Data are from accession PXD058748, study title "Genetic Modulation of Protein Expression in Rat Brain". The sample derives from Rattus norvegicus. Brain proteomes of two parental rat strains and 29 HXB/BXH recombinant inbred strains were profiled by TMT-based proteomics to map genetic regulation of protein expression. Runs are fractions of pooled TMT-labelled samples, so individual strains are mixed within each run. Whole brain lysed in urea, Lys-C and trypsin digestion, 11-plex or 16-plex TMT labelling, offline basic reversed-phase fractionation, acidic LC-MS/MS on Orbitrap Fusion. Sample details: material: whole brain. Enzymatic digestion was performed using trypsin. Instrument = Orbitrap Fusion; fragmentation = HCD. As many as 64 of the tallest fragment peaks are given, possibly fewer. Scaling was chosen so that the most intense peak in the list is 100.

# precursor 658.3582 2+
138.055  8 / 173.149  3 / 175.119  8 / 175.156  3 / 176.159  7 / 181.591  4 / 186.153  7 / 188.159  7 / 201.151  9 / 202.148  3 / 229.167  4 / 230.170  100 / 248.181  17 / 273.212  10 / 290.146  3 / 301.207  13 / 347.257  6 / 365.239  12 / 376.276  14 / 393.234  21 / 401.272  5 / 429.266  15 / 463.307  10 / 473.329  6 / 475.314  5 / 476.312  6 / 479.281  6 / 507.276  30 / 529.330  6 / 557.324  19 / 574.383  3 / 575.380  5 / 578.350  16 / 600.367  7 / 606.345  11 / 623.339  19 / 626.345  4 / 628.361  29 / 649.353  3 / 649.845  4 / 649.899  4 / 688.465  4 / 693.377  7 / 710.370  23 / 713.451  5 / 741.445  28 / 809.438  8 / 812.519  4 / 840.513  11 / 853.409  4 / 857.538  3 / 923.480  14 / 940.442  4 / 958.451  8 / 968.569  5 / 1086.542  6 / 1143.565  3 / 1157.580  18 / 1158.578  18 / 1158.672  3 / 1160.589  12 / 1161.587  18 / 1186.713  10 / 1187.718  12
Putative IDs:
1. [TMT6plex]-YNVSC[Carbamidomethyl]SK[TMT6plex] (near certain)
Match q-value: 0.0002
Protein: Polyhomeotic homolog 3 (Phc3, A0A0G2K2B0)
Protein's organism: Rattus norvegicus
Order not fixed by the main ion series: none
Peaks accounted for:
230.17  cleaved tag
365.24  a1
376.28  y1
393.23  b1
463.31  y2
479.28  a2
507.28  b2
578.35  a3
606.35  b3
623.34  y3
649.35  parent-H2O++
649.85  parent-NH3++
693.38  b4
710.37  y4
809.44  y5
853.41  b5
923.48  y6
940.44  b6